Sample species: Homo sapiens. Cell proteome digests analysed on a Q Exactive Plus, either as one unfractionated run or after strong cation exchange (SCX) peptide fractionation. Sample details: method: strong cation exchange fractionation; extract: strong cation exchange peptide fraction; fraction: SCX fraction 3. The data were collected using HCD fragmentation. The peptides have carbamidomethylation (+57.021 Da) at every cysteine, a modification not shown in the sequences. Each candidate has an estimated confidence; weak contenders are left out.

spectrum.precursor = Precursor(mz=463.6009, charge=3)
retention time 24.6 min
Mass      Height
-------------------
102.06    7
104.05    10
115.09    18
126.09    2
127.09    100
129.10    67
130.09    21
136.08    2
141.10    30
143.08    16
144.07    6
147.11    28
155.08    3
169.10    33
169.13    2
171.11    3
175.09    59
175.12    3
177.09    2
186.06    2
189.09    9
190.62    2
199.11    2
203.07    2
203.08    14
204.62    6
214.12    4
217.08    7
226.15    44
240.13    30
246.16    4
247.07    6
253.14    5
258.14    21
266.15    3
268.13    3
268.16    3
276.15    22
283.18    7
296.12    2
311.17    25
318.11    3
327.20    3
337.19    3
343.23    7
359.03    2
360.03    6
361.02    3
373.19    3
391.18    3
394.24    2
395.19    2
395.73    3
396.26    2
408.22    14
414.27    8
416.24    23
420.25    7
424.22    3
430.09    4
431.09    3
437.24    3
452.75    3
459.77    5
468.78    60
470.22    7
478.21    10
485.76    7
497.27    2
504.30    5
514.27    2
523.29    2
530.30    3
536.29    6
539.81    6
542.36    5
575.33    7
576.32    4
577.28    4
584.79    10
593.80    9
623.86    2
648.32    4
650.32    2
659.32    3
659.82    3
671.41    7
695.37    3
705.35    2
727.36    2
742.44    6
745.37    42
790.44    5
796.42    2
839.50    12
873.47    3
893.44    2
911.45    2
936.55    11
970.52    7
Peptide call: AAPAAAPPAEKAPVK
Probability correct: 0.99
Modifications: none | Molecular formula: C63H105N17O18 | Calculated mass: 1387.7823 Da | Precursor mass error: -1.1 ppm | Intensity explained: 42% | Protein: Histone H1.2 (H1-2, P16403) | Protein positions: 7-21 | Taxon: Homo sapiens | Residues whose order the peaks leave open: P13-V14
Peaks accounted for:
* 147.11 = y1
* 343.23 = y3
* 414.27 = y4
* 542.36 = y5
* 671.41 = y6
* 742.44 = y7
* 839.50 = y8
* 420.25 = y8++
* 936.55 = y9
* 468.78 = y9++
* 504.30 = y10++
* 539.81 = y11++
* 575.33 = y12++
* 623.86 = y13++
* 416.24 = y13+++
* 143.08 = b2
* 240.13 = b3
* 311.17 = b4
* 129.10 = y1-H2O
* 130.09 = y1-NH3
* 396.26 = y4-H2O
* 327.20 = y6-H2O++
* 459.77 = y9-H2O++
* 115.09 = a2
* 283.18 = a4
* 214.12 = AAA internal
* 266.15 = APP internal
* 268.16 = APV internal
* 337.19 = AAPP internal
* 395.19 = PPAE internal
* 408.22 = PAAAP internal
* 497.27 = PAEKA internal
* 523.29 = PPAEK internal
* 102.06 = imm(E)
Apparently also in the isolation window: AMDTPKPAVSDEK, charge 3, m/z 463.56; its peaks: b2 203.08, y2 276.15, b3 318.11, y3 391.18, y4 478.21, y5 577.28, y6 648.32, y7 745.37, y8 873.47, y9 970.52